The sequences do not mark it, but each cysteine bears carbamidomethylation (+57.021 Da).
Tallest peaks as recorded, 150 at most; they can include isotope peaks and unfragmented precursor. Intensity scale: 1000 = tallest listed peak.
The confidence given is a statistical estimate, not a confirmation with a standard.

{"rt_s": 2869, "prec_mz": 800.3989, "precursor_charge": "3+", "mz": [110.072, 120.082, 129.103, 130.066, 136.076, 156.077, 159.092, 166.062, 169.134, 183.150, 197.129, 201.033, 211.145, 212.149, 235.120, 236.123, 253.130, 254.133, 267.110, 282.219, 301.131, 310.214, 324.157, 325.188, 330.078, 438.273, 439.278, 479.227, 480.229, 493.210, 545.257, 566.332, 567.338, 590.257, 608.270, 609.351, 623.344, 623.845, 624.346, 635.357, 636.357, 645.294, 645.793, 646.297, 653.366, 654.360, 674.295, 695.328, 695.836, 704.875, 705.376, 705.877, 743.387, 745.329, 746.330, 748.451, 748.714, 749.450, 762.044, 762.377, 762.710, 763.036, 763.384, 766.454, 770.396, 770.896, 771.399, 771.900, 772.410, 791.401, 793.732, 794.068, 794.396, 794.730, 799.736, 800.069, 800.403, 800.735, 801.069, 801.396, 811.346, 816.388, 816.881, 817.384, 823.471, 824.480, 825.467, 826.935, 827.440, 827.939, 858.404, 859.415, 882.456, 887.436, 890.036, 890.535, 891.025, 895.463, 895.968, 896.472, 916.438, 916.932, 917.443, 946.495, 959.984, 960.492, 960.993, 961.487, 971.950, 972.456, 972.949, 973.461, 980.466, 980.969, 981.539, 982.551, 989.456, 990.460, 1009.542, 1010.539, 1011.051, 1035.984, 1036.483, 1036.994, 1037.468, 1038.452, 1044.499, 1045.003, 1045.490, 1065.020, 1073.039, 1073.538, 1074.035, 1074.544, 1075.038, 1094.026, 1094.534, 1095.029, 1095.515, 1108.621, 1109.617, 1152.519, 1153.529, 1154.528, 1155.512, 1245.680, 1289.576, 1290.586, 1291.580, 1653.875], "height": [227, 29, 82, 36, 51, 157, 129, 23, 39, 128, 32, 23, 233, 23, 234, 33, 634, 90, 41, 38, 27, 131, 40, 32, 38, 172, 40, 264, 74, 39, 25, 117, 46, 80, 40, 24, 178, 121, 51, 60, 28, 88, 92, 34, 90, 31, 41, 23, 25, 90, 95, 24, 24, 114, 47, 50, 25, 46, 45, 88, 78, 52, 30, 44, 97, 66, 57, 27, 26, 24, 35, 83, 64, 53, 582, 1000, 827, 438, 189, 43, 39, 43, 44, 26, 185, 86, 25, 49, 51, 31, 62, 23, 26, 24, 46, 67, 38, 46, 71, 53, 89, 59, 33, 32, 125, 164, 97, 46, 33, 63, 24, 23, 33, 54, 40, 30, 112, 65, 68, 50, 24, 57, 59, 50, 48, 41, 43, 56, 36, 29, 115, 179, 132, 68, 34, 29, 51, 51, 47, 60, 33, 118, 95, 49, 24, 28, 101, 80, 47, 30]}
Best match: [Acetyl]-LGVQQSLGWVHYMIHEPEPH [good, 90%]
Chemical formula: C110H159N29O30S
Calculated mass: 2398.1528 Da
From protein: Cyclin-dependent kinases regulatory subunit 2 (CKS2, P33552)
Residues: 46-65
Order taken from the database: L1-G2, S6-V10, M13-I14, P17-E18
Matched peaks: y1+ +H 156.077 | y2+ +P 253.130 | y4+ +PE 479.227 | y5+ +E 608.270 | y6+ +H 745.329 | y8+ +MI 989.456 | y9+ +Y 1152.519 | y10+ +H 1289.576 | y10++ 645.294 | y15++ 916.438 | y16++ +Q 980.466 | y17++ +Q 1044.499 | y18++ +V 1094.026 | y2-H2O+ 235.120 | y5-H2O+ 590.257 | y16-NH3++ 971.950 | y17-NH3++ 1035.984 | b13-H2O++ 762.377 | b18-H2O++ 1065.020 | internal PEP 324.157 | internal HEPE 493.210 | internal HYMI 545.257 | immonium H 110.072 | immonium Y 136.076 | immonium W 159.092 | y2-H2O+ isotope 236.123 | y2+ isotope 254.133 | y4+ isotope 480.229 | y10++ isotope 645.793 | y10++ 2nd isotope 646.297 | y6+ isotope 746.330 | y15++ isotope 916.932 | y16-NH3++ isotope 972.456 | y16-NH3++ 2nd isotope 972.949 | y16++ isotope 980.969 | y8+ isotope 990.460 | y17-NH3++ isotope 1036.483 | y17++ isotope 1045.003 | y18++ isotope 1094.534 | y18++ 2nd isotope 1095.029 | y9+ isotope 1153.529 | y9+ 2nd isotope 1154.528 | y10+ isotope 1290.586 | y10+ 2nd isotope 1291.580

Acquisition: Sample from Homo sapiens. Fragmentation = HCD.